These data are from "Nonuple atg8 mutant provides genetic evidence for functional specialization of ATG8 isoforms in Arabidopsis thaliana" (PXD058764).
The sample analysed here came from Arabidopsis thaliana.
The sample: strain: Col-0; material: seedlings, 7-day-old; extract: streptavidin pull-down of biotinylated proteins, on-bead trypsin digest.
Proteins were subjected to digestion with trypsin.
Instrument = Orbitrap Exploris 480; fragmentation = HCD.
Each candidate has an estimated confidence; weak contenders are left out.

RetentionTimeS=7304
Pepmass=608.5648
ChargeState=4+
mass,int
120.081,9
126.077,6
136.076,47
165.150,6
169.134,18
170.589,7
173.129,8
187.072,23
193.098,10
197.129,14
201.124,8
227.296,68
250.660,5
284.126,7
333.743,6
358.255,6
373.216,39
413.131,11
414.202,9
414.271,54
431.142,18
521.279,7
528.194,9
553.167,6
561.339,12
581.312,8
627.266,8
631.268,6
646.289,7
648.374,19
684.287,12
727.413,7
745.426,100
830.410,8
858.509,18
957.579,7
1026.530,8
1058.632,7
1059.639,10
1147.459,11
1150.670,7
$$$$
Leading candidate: EDGEPVGYNDALITVLPSFPGIK
Probability: 85%
Lower-ranked matches: EDGEPVGYNDALISILPSFPGIK, 15%
Different peptides fit this precursor.
Mods: none
Elemental formula: C111H171N25O36
Calculated mass: 2430.2319 Da
Error: -0.7 ppm
Explained intensity: 74%
Ions assigned (top candidate):
- 120.081: F immonium
- 136.076: Y immonium
- 169.134: int. PV-CO
- 173.129: int. TV-CO
- 187.072: int. GE
- 197.129: int. PV
- 201.124: int. TV
- 284.126: int. GEP
- 373.216: y7++
- 413.131: b4-H2O+
- 414.202: int. NDAL
- 414.271: y4+
- 431.142: b4+
- 528.194: b5+
- 561.339: y5+
- 627.266: b6+
- 646.289: int. PVGYND
- 648.374: y6+
- 684.287: b7+
- 727.413: y7-H2O+
- 745.426: y7+
- 858.509: y8+
- 957.579: y9+
- 1058.632: y10+
- 1147.459: b11+